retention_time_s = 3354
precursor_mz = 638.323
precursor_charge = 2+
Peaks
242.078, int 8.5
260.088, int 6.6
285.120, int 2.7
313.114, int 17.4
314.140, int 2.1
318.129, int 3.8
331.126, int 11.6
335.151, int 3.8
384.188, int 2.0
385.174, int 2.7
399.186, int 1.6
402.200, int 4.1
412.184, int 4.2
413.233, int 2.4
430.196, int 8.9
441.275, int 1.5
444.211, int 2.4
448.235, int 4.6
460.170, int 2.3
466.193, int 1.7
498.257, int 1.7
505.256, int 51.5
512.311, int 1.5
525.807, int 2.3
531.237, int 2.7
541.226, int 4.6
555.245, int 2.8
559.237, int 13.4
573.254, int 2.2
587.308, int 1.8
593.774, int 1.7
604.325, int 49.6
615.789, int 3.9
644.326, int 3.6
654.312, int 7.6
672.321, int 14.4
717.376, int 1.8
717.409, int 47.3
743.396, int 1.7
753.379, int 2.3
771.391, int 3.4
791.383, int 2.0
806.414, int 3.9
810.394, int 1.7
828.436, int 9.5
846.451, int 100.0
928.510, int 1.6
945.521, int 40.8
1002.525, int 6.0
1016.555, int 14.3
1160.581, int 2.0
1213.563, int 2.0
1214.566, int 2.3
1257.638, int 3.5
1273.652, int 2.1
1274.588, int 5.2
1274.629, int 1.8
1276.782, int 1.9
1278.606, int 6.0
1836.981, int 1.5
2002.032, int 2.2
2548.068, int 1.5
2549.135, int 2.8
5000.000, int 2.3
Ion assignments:
ion	m/z
y2 +C[Carbamidomethyl]R	335.151
y3 +L	448.235
y4 +G	505.256
y5 +V	604.325
y6 +L	717.409
y7 +E	846.451
y8 +V	945.521
y9 +A	1016.555
b3 +DGS	260.088
b4 +A	331.126
b5 +V	430.196
b6 +E	559.237
b7 +L	672.321
b8 +V	771.391
y7-H2O	828.436
b3-H2O	242.078
b4-H2O	313.114
b5-H2O	412.184
b6-H2O	541.226
b7-H2O	654.312
b8-H2O	753.379
b9-H2O	810.394
a5	402.200
a7	644.326
a8	743.396
int. VELV	441.275
Candidates, best first:
1. DGSAVELVGLC[Carbamidomethyl]R (confidence 99%)
Modified residues: carbamidomethylation on C11; Molecular formula: C52H90N16O19S; Precursor neutral mass: 1274.631 Da; Order not shown by the fragments: D1-S3, C11-R12

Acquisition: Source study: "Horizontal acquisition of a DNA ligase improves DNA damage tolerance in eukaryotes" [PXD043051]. Organism(s): Adineta vaga. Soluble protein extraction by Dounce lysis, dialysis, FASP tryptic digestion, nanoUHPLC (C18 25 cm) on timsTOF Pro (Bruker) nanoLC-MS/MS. Recorded for this sample: material: whole animal soluble protein extract. Peptides were generated by digestion with trypsin. Data acquired on timsTOF Pro.